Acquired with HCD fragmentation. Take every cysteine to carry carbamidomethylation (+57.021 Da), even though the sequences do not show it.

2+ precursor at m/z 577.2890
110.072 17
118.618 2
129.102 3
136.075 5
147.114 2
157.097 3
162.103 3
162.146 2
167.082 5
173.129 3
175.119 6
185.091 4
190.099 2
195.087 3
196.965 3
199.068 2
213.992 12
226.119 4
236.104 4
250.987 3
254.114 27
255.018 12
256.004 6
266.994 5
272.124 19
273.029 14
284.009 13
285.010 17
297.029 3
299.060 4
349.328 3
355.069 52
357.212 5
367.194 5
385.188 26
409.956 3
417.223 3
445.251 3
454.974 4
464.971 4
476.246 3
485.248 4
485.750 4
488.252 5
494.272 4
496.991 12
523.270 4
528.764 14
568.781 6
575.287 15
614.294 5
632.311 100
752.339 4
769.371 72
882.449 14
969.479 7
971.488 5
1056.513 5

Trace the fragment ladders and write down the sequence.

Precursor neutral mass is 1152.563 Da (m/z 577.2890, charge state 2+).

y ladder, starting at 19.018 for water plus a proton, read from the C-terminus:
y1 175.119: +156.101 = R
y3 417.223: +242.104 = maybe N + Q; order not shown
y4 488.252: +71.029 = A
y5 575.287: +87.035 = S
y6 632.311: +57.024 = G
y7 769.371: +137.060 = H
y8 882.449: +113.078 = L/I
y9 969.479: +87.030 = S
y10 1056.513: +87.034 = S
The last y ion falls 97.06 short of MH+, which corresponds to P

b ladder (N-terminus first), start = proton (1.007):
b2 185.091: +184.084 = maybe P + S; order not shown
b3 272.124: +87.033 = S

These steps get as far as PSSLHGSA{242.104}R, leaving the gaps open. L stands for leucine or isoleucine, which have the same mass.

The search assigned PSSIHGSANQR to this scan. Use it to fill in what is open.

242.104 = NQ (calculated 242.102)
Peptide mass: 1152.564 Da (calculated).

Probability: 99%
Annotated peaks:
110.072  imm H
157.097  a2
167.082  b2-H2O
175.119  y1
185.091  b2
195.087  int(HG)
254.114  b3-H2O
272.124  b3
367.194  b4-H2O
385.188  y7(2+)
417.223  y3
476.246  y9-H2O(2+)
485.248  y9(2+)
485.750  y9(2+) M+1
488.252  y4
528.764  y10(2+)
568.781  p-NH3(2+)
575.287  y5
614.294  y6-H2O
632.311  y6
752.339  y7-NH3
769.371  y7
882.449  y8
969.479  y9
1056.513  y10